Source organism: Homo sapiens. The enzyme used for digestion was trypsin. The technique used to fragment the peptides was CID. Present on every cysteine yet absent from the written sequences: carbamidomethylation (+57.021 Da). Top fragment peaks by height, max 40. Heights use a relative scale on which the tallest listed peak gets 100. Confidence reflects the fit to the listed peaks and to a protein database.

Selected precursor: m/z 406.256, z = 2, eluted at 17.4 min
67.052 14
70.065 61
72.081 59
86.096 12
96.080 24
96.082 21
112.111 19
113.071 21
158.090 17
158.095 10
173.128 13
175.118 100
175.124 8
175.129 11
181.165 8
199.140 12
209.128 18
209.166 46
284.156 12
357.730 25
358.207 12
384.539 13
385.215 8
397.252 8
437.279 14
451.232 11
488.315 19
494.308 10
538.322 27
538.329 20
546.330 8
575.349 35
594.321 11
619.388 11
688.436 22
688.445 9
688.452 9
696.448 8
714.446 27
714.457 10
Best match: PIVDLVR - 0.75
Observed mass: 810.497 Da
Fragment assignments: y(1) = 175.118; immonium P = 70.065; immonium V = 72.081; b(5) = 538.322; y(6) = 714.446; y(6)²⁺ = 357.730; y(1)-NH3 = 158.090; immonium L/I = 86.096; b(6)-H2O = 619.388; precursor-H2O²⁺ = 397.252; y(6)-H2O = 696.448